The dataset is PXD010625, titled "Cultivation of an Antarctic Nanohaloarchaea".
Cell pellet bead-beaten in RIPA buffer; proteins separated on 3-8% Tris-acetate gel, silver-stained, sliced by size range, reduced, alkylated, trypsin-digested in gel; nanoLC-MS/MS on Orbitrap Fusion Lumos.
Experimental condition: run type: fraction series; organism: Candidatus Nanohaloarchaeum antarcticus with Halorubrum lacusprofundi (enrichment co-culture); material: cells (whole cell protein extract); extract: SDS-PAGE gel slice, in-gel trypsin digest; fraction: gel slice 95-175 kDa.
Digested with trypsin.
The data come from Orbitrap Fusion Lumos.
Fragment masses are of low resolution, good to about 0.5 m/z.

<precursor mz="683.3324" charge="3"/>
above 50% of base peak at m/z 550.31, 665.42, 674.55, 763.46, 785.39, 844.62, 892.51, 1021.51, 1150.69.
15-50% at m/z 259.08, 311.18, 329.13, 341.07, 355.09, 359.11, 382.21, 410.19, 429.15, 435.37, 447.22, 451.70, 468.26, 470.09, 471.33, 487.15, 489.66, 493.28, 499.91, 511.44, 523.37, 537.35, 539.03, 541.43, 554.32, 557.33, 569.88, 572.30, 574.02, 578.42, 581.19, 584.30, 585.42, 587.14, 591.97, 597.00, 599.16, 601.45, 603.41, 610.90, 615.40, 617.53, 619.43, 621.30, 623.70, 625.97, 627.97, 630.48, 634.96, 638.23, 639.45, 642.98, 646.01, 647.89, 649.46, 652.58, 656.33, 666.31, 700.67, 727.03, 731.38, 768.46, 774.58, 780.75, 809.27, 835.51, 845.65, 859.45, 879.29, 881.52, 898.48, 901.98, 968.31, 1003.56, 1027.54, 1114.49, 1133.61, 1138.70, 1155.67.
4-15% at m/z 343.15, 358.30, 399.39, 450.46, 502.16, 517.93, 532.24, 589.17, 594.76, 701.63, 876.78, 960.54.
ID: EQAVLDEIEEENVDFLR [0.99]
Mods: none
Elemental formula: C88H138N22O34
Precursor mass error: +0.4 ppm
Explained intensity: 28%
Cleavages seen: 11 of 16
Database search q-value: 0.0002
Measured neutral mass: 2046.975 Da
Annotation: b3-H2O (311.18) | b3 (329.13) | y3 (435.37) | y8²⁺ (511.44) | b5-H2O (523.37) | b5 (541.43) | y4 (550.31) | b10-H2O²⁺ (569.88) | y5 (649.46) | b6 (656.33) | y6 (763.46) | b7 (785.39) | y7 (892.51) | b8 (898.48) | y8 (1021.51) | b9 (1027.54) | y9 (1150.69)